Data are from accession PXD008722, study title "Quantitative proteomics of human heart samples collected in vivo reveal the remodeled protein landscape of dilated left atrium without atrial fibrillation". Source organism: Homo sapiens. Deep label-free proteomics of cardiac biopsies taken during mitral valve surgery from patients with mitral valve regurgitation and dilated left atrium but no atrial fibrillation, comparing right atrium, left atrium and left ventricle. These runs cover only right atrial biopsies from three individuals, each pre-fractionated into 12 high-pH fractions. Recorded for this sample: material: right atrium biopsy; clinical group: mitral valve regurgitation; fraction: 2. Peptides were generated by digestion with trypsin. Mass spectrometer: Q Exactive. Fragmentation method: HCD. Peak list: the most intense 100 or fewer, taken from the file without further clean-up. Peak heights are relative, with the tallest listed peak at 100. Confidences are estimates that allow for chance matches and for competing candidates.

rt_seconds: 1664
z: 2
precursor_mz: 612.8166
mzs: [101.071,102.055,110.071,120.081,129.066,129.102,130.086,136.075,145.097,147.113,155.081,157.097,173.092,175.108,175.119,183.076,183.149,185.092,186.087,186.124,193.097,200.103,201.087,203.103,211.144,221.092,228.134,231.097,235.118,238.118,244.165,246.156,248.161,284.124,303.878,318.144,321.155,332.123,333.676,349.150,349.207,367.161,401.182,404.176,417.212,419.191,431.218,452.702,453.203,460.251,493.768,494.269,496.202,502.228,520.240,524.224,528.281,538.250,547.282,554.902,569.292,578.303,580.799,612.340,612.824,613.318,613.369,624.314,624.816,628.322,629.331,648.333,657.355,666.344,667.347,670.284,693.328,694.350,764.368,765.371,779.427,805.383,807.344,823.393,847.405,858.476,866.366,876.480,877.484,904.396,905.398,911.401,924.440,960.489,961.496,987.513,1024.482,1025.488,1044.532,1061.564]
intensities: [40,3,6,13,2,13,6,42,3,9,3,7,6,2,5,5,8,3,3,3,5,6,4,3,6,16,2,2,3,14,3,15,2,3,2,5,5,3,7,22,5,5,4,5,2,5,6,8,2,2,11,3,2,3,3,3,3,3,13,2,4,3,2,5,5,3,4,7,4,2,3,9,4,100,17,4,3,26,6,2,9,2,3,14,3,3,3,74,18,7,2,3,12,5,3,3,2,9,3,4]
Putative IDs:
1) YGQPLPGYTTK - 99%
Mods: none
Elemental formula: C57H85N13O17
Backbone bonds with an ion: 9 of 10
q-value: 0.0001
Source protein: Insulin-like growth factor-binding protein 3 (IGFBP3, P17936)
Species: Homo sapiens
Order not shown by the fragments: G7-Y8
Peak labels:
m/z 101.071: immonium Q
m/z 129.102: y_1-H2O
m/z 130.086: y_1-NH3
m/z 136.075: immonium Y
m/z 147.113: y_1
m/z 155.081: int(PG)
m/z 175.108: int(TT-CO)
m/z 183.149: int(PL-CO)
m/z 185.092: int(TT-H2O)
m/z 186.087: int(GQ)
m/z 193.097: a_2
m/z 203.103: int(TT)
m/z 211.144: int(PL)
m/z 221.092: b_2
m/z 248.161: y_2
m/z 318.144: int(PGY)
m/z 321.155: a_3
m/z 332.123: b_3-NH3
m/z 333.676: y_6^2
m/z 349.150: b_3
m/z 349.207: y_3
m/z 419.191: int(PGYT)
m/z 493.768: y_9-H2O^2
m/z 494.269: y_9-H2O^2 iso1
m/z 520.240: int(PGYTT)
m/z 528.281: int(PLPGY)
m/z 569.292: y_5
m/z 629.331: int(PLPGYT)
m/z 648.333: y_6-H2O
m/z 666.344: y_6
m/z 667.347: y_6 iso1
m/z 779.427: y_7
m/z 858.476: y_8-H2O
m/z 876.480: y_8
m/z 877.484: y_8 iso1
m/z 987.513: y_9-NH3
m/z 1044.532: y_10-NH3
m/z 1061.564: y_10